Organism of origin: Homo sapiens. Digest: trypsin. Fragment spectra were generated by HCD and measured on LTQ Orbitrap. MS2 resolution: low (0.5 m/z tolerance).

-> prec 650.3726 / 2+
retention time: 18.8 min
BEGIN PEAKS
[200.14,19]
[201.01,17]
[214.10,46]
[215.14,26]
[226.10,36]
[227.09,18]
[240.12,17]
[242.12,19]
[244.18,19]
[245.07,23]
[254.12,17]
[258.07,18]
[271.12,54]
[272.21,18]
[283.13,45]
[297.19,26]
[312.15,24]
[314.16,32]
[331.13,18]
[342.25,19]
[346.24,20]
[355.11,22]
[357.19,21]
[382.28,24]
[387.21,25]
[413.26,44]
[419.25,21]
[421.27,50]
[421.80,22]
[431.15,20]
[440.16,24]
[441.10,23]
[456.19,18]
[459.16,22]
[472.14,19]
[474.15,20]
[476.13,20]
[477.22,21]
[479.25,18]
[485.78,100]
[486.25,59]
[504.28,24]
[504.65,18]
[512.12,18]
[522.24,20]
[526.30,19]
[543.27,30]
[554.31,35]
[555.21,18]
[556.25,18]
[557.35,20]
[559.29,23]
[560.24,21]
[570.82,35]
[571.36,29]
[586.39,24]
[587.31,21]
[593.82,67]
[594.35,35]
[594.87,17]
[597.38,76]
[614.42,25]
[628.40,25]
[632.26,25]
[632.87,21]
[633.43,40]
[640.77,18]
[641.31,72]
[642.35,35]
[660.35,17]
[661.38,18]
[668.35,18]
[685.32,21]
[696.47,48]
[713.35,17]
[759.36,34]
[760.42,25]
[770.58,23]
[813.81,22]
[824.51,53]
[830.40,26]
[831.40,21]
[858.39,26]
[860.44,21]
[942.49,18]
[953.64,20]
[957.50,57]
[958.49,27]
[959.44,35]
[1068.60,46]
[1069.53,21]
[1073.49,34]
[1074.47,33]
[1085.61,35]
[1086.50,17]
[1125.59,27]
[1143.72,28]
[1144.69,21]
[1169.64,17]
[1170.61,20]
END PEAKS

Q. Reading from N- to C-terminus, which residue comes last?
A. R, arginine.

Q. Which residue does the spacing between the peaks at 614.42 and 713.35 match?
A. The step is 98.93; valine (V) has residue mass 99.07 and matches it.

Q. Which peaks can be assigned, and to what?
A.
- y2, 331.13
- y5, 614.42
- y6, 713.35
- y7++, 421.27
- y8++, 485.78
- y9, 1085.61
- y10++, 593.82
- b4, 459.16
- b10, 1125.59
- y4-NH3, 526.30
- b3-H2O, 312.15
- b6-H2O, 668.35
- a4, 431.15
- y4 or y9++, 543.27
- prec-H2O++, 641.31
- y9 13C, 1086.50

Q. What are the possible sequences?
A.
  LTDEQVALVRR (confidence 99%)

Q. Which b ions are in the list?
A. b4 and b10.

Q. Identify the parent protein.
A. Ribosome biogenesis protein BOP1 (BOP1, Q14137), residues 196 to 206.

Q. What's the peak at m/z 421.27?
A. The identity of the m/z 421.27 peak is y7++: the last 7 residues (QVALVRR), charge 2+.